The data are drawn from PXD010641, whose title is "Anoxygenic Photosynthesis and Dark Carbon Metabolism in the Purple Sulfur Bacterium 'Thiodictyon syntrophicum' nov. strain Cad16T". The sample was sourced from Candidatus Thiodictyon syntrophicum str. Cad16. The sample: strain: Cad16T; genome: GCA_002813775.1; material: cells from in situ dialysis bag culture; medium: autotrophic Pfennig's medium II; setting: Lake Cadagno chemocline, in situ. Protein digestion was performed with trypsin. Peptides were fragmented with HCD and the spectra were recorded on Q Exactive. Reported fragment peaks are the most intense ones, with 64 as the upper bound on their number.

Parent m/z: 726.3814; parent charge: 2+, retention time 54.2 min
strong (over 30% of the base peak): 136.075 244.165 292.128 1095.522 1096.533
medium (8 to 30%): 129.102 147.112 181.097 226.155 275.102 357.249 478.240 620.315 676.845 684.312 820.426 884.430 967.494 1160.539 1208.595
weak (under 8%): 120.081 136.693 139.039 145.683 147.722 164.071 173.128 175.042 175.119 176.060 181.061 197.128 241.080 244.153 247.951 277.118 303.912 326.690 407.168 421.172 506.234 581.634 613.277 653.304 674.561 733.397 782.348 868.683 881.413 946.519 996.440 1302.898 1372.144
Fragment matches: 120.081 -> imm F | 129.102 -> y1-H2O | 147.112 -> y1 | 197.128 -> b2 | 226.155 -> y2-H2O | 244.165 -> y2 | 357.249 -> y3 | 407.168 -> internal PDGH | 478.240 -> a5 | 506.234 -> b5 | 653.304 -> b6 | 676.845 -> y12^2 | 782.348 -> b7 | 881.413 -> b8 | 946.519 -> y8 | 1208.595 -> b11
Putative peptide: VPDGHFEVVDIPK
Match probability: 0.99
Runners-up: n/a
Mods: none
Calculated mass: 1450.7456 Da
Precursor error: +1.8 ppm
Backbone bonds with an ion: 9 of 12
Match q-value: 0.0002
Protein match: Copper-binding protein (THSYN_08140, A0A2K8U5R4)
Residues: 60-72
Residues the ladder does not order: D3-H5, V9-D10